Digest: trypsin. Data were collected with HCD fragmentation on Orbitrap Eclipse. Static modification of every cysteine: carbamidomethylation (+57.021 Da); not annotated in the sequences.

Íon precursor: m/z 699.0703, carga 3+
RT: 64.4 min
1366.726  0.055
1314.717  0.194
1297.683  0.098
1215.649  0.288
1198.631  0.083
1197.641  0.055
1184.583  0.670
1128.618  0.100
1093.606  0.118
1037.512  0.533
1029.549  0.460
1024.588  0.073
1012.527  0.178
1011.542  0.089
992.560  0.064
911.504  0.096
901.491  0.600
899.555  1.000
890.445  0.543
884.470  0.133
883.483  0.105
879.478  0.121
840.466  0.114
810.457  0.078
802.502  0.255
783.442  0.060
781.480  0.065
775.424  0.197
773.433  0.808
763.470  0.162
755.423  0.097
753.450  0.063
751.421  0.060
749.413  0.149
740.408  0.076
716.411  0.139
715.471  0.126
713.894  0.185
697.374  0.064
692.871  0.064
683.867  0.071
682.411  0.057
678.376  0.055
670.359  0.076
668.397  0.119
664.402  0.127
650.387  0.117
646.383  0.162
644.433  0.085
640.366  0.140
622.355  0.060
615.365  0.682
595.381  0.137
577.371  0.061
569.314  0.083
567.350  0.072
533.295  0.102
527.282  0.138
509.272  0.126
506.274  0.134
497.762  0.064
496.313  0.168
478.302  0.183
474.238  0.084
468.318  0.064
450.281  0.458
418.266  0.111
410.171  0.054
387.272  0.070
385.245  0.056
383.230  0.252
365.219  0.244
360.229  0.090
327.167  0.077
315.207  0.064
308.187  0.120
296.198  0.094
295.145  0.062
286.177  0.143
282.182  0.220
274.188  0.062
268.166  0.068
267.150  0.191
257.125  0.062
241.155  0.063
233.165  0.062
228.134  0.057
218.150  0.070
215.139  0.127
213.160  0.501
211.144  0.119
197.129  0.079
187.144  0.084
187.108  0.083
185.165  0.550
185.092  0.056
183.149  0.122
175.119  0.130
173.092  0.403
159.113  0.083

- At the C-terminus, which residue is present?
  R = arginine.

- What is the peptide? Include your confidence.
  TALPLATIVSVQQGTPMLVR
Estimated confidence: 99%

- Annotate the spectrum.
  773.433 [y7], 615.365 [y5], 901.491 [y8], 1029.549 [y9], 173.092 [b2], 1215.649 [y11], 383.230 [b4], 365.219 [b4-H2O], 282.182 [int. ALP], 1314.717 [y12], 478.302 [b5-H2O], 1012.527 [y9-NH3], 496.313 [b5], 763.470 [b8-H2O], 286.177 [b3], 716.411 [y6], 595.381 [int. PLATIV], 506.274 [y9-H2O^2+], 884.470 [y8-NH3], 175.119 [y1], 308.187 [y5^2+], 668.397 [b7], 650.387 [b7-H2O], 883.483 [y8-H2O], 1128.618 [y10], 1297.683 [y12-NH3], 755.423 [y7-H2O], 1011.542 [y9-H2O], 1198.631 [y11-NH3], 567.350 [b6], 387.272 [y3], 268.166 [b3-H2O], 781.480 [b8], 468.318 [a5], 274.188 [y2], 385.245 [int. ATIV], 1197.641 [y11-H2O]

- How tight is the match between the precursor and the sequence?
  Calc. m/z 699.0696, error +0.9 ppm.

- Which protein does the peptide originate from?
  Uridine 5'-monophosphate synthase (r-l, Q01637), residues 78 to 97.